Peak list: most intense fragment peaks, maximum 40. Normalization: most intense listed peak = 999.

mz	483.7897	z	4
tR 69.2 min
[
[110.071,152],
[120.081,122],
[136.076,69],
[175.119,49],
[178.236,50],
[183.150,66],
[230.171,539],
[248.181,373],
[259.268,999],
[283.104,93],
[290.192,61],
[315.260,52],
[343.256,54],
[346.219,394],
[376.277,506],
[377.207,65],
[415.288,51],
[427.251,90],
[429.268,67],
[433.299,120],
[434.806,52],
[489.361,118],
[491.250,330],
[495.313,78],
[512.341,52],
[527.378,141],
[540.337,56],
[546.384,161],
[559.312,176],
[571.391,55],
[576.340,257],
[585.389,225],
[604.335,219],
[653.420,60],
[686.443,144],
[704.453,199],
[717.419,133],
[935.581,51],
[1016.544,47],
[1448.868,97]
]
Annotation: 230.171 = intact tag, 376.277 = y1, 377.207 = b1, 427.251 = b2-CH4SO, 489.361 = y2, 491.250 = b2, 540.337 = b3-CH4SO, 546.384 = y3, 576.340 = a3, 604.335 = b3, 653.420 = b4-CH4SO, 686.443 = y5-H2O, 704.453 = y5, 717.419 = b4, 1016.544 = b7
Assignment: [TMT6plex]-M[Oxidation]NIIQGNLVGTGLK[TMT6plex]
How sure: 99%
Alternative assignments: none in contention
Formula: C79[13C]8H152N20[15N]2O24S; Calculated mass: 1931.1280 Da; Error: +0.9 ppm; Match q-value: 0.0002; Taxon: Bacillus subtilis; Measured neutral mass: 1931.130 Da; Order not shown by the fragments: Q5-N7, L8-V9, G10-T11

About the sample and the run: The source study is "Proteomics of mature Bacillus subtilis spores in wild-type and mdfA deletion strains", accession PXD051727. The origin of the sample is Bacillus subtilis PY79. Conditions of this sample: strain: PY79; material: mature spores; extract: high pH reversed-phase peptide fraction; fraction: 7. The digest was prepared with trypsin. Acquisition instrument: Orbitrap Fusion.